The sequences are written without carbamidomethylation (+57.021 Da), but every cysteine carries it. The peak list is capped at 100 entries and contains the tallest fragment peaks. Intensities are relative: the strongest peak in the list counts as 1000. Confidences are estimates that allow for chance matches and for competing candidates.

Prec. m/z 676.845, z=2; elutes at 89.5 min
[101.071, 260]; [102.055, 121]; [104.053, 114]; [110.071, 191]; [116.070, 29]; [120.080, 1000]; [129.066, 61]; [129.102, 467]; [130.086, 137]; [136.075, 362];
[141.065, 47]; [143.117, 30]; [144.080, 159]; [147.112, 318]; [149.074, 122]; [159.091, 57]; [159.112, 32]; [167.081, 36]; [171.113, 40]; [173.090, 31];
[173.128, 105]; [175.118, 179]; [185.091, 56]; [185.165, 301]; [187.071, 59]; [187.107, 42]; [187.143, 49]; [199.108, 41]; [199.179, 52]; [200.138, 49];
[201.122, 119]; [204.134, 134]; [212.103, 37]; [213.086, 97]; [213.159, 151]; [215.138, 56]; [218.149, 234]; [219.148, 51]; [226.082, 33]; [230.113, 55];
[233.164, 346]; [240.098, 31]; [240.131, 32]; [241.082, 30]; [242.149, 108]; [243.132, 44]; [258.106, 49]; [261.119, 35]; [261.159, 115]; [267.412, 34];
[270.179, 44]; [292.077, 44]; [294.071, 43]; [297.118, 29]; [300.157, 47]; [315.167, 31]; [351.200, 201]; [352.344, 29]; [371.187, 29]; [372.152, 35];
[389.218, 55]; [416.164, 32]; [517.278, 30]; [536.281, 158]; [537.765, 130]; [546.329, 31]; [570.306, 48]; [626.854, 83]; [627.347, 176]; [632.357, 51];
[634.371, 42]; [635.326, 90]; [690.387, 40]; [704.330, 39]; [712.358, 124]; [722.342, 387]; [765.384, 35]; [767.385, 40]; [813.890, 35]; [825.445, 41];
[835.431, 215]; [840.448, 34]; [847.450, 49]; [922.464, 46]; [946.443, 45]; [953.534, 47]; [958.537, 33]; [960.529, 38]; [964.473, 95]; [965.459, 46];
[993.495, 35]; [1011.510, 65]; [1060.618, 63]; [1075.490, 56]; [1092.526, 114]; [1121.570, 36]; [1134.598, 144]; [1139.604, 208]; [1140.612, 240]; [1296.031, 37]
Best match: FLQELGEGQFGK
Assignment confidence: secure, 99%
Molecular formula: C62H93N15O19; Calculated mass: 1351.6772 Da; Matched intensity: 44%; Cleavages seen: 8 of 11; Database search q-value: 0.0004; Protein: Tyrosine-protein kinase receptor (MEDL_21678, A0A8S3RKK3); Position in protein: 421-432; Neutral mass: 1351.675 Da; Residues the ladder does not order: F1-L2, G6-E7, G8-Q9
Peaks accounted for: y1 147.112, y2 204.134, y3 351.200, y5 536.281, y7 722.342, y8 835.431, y9 964.473, y10 1092.526, b2 261.159, b3 389.218, y1-H2O 129.102, y1-NH3 130.086, y2-NH3 187.107, y7-H2O 704.330, y10-NH3 1075.490, y10-H2O²⁺ 537.765, a2 233.164, internal-ELG 300.157, internal-GEGQ 372.152, imm Q 101.071, imm E 102.055, imm F 120.080

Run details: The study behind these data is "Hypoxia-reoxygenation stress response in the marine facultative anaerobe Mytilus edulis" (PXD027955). Source organism: Mytilus edulis. Sample details: material: digestive gland mitochondria; extract: phosphoprotein enrichment; treatment: normoxic control. The peptides result from digestion with trypsin. The instrument used was Q Exactive.